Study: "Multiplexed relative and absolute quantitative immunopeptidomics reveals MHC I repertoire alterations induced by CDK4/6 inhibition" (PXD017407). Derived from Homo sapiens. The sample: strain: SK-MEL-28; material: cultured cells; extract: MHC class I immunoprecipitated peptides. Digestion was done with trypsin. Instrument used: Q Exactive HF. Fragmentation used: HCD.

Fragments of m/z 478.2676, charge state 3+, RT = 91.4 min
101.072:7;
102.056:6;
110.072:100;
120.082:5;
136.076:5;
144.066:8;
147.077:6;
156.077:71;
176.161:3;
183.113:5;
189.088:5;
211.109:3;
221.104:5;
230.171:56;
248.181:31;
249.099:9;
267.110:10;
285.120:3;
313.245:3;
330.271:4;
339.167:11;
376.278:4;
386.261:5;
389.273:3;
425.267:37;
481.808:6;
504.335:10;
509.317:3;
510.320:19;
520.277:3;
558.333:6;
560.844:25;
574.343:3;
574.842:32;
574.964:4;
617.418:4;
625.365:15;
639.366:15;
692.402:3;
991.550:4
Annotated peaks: 156.077 y1 | 285.120 y2 | 425.267 b3^2 | 481.808 b4^2 | 510.320 b5^2 | 574.842 b6^2 | 639.366 b7^2 | 267.110 y2-H2O | 102.056 imm. E | 110.072 imm. H | 120.082 imm. F | 230.171 tag ion
Peptide candidates:
1. (tmt)-FK(tmt)DLGEEH: almost certain
Mods: a TMT 6/10/11-plex tag on the N-terminus and a TMT 6/10/11-plex tag on K2
Chemical formula: C59[13C]8H103N13[15N]2O19
Explained intensity: 65%
Bonds covered: 5 of 7
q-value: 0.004
Protein match: Albumin (ALB, P02769)
Cleavage: one end was not made by the enzyme
Residues whose order the peaks leave open: F1-D3